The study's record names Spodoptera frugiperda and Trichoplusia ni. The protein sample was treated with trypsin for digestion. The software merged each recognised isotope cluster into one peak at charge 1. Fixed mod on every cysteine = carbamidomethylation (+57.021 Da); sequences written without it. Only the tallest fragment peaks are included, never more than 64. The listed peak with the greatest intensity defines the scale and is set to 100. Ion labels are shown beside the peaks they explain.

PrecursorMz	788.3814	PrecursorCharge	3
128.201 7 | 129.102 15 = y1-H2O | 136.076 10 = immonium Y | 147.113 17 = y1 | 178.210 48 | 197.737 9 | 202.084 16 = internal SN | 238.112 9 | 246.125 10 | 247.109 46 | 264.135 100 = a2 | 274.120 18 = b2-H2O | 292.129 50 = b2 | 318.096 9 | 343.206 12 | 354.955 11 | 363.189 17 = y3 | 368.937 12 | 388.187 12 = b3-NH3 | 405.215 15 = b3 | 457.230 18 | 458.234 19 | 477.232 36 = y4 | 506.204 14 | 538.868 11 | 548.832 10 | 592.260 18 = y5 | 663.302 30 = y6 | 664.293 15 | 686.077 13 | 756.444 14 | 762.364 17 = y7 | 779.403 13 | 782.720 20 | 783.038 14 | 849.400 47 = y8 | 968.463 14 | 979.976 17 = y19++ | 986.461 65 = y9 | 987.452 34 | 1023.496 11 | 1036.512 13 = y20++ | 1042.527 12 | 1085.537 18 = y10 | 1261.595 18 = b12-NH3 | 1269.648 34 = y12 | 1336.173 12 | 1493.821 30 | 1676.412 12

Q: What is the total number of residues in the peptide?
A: Peptide length = 22 residues.

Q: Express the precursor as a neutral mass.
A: With 1.00728 as the proton mass, (m/z − 1.00728) × 3 = 2362.122 Da.

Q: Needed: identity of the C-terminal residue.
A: K, that is, lysine.

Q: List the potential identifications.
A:
1. QYISNACGTVALVHSVAN[Deamidated]NTDK - 0.90
2. QYISNACGTVALVHSVANN[Deamidated]TDK - 0.05

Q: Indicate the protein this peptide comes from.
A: Ubiquitin carboxyl-terminal hydrolase (LOC113497019, A0A7E5VV85, Trichoplusia ni), residues 89 to 110.

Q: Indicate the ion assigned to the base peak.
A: You are looking at a2 at m/z 264.135, which corresponds to the first 2 residues (QY), charge 1+, minus CO.

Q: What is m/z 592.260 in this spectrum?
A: m/z 592.260 is y5: the last 5 residues (NNTDK), charge 1+.